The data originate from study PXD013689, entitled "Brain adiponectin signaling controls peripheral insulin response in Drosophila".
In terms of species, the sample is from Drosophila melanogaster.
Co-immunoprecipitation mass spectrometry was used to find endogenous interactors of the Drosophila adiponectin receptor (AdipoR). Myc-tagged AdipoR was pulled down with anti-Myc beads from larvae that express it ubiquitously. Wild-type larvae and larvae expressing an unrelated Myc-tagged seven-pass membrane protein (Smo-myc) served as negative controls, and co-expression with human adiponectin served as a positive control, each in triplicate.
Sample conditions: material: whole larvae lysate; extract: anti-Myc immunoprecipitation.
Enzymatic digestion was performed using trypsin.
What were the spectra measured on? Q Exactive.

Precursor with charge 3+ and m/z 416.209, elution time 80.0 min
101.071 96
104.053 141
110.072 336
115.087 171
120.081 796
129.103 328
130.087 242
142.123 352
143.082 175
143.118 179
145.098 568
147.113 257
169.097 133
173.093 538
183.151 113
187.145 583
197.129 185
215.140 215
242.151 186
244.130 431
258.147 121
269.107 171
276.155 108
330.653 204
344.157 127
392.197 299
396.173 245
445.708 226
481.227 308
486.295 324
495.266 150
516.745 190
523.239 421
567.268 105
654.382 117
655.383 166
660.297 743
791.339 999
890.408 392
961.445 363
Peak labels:
104.053: imm M
110.072: imm H
115.087: internal-AA-CO
129.103: y1-H2O
130.087: y1-NH3
143.082: internal-AA
145.098: internal-TA-CO
147.113: y1
173.093: internal-TA
187.145: a2
197.129: b2-H2O
215.140: b2
242.151: internal-AAV
244.130: internal-TAA
269.107: internal-MH
330.653: y6 2+
392.197: y4
396.173: y7 2+
445.708: y8 2+
481.227: y9 2+
516.745: y10 2+
523.239: y5
567.268: y11 2+
660.297: y6
791.339: y7
890.408: y8
961.445: y9
Ranking:
  ITAAVMHMGGMK, 0.99
Theoretical neutral mass: 1245.6032 Da
Explained intensity: 76%
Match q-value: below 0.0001
Measured neutral mass: 1245.605 Da